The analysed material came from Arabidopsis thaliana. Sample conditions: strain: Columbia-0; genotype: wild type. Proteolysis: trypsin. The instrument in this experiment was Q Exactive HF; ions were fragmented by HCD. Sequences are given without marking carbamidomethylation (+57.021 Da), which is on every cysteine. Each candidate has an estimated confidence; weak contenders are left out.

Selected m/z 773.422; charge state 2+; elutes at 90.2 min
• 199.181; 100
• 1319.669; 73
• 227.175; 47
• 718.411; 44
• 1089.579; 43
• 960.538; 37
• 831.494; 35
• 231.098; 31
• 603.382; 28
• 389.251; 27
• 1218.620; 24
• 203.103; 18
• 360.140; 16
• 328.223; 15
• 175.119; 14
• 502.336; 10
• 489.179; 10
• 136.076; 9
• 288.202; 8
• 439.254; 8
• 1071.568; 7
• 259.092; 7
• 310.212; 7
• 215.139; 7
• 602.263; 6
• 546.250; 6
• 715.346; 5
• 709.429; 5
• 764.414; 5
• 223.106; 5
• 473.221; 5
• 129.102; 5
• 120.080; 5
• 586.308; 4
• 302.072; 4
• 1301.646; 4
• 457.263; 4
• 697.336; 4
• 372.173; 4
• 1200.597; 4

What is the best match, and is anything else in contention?
LITEEELDTITLR - 0.99

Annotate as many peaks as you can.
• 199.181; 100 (a2)
• 1319.669; 73 (y11)
• 227.175; 47 (b2)
• 718.411; 44 (y6)
• 1089.579; 43 (y9)
• 960.538; 37 (y8)
• 831.494; 35 (y7)
• 231.098; 31 (int. TE)
• 603.382; 28 (y5)
• 389.251; 27 (y3)
• 1218.620; 24 (y10)
• 203.103; 18 (int. TE-CO)
• 360.140; 16 (int. TEE)
• 328.223; 15 (b3)
• 175.119; 14 (y1)
• 502.336; 10 (y4)
• 489.179; 10 (int. TEEE)
• 136.076; 9 (unknown)
• 288.202; 8 (y2)
• 439.254; 8 (b4-H2O)
• 1071.568; 7 (y9-H2O)
• 259.092; 7 (int. EE)
• 310.212; 7 (b3-H2O)
• 215.139; 7 (int. IT)
• 602.263; 6 (unknown)
• 546.250; 6 (unknown)
• 715.346; 5 (b6)
• 709.429; 5 (unknown)
• 764.414; 5 (p-H2O++)
• 223.106; 5 (unknown)
• 473.221; 5 (int. ITEE)
• 129.102; 5 (unknown)
• 120.080; 5 (unknown)
• 586.308; 4 (b5)
• 302.072; 4 (unknown)
• 1301.646; 4 (unknown)
• 457.263; 4 (b4)
• 697.336; 4 (b6-H2O)
• 372.173; 4 (unknown)
• 1200.597; 4 (unknown)

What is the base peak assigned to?
m/z 199.181 is due to a2, that is, the first 2 residues (LI), charge 1+, minus CO.

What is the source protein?
(thale cress) hypothetical protein (AT9943_LOCUS5412, A0A7G2E5P5), residues 374 to 386 (shared; other genes: 2).